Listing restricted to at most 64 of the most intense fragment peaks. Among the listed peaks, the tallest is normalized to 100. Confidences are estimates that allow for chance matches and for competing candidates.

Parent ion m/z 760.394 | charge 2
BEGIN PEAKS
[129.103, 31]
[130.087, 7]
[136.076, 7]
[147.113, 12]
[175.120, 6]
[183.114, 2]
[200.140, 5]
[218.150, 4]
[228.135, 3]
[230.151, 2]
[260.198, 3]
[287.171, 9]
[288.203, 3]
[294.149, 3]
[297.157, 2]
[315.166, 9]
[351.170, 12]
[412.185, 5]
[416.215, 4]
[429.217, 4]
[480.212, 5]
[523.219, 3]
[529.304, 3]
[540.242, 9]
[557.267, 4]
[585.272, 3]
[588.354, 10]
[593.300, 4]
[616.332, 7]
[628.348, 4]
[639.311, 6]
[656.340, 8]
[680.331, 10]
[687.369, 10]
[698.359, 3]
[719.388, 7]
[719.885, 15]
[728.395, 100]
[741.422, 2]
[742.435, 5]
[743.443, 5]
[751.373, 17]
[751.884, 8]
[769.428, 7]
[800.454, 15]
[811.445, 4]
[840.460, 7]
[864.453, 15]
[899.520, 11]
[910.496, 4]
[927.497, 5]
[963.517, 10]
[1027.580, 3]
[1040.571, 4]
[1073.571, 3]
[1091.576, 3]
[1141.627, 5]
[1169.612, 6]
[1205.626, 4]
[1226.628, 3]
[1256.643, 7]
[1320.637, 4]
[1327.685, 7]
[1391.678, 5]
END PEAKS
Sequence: KADNQVLASLEGM(+15.99)K
Certainty: 0.99
PTMs: oxidation on M13 | Explained intensity: 83% | Backbone bonds with an ion: 13 of 13 | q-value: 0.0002 | Protein: BNR/Asp-box repeat domain protein (PBR_0538, D8DZS3) | Species: Segatella baroniae | Measured neutral mass: 1518.773 Da | Order not shown by the fragments: none
Peak identities:
129.103: y(1)-H2O
130.087: y(1)-NH3
147.113: y(1)
183.114: b(2)-NH3
200.140: b(2)
228.135: int(QV)
230.151: y(2)-CH4SO
287.171: a(3)
294.149: y(2)
297.157: b(3)-H2O
315.166: b(3)
351.170: y(3)
412.185: b(4)-NH3
416.215: y(4)-CH4SO
429.217: b(4)
480.212: y(4)
540.242: b(5)-NH3
557.267: b(5)
593.300: y(5)
616.332: y(6)-CH4SO
639.311: b(6)-NH3
656.340: b(6)
680.331: y(6)
687.369: y(7)-CH4SO
728.395: precursor-CH4SO 2+
741.422: a(7)
751.373: y(7)
751.884: precursor-NH3 2+
769.428: b(7)
800.454: y(8)-CH4SO
840.460: b(8)
864.453: y(8)
899.520: y(9)-CH4SO
927.497: b(9)
963.517: y(9)
1027.580: y(10)-CH4SO
1040.571: b(10)
1073.571: y(10)-H2O
1091.576: y(10)
1141.627: a(11)
1169.612: b(11)
1205.626: y(11)
1226.628: b(12)
1256.643: y(12)-CH4SO
1320.637: y(12)
1327.685: y(13)-CH4SO
1391.678: y(13)

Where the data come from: Derived from Segatella baroniae B14. Digest: trypsin. The fragmentation method was HCD, and the measurements were made on Q Exactive HF.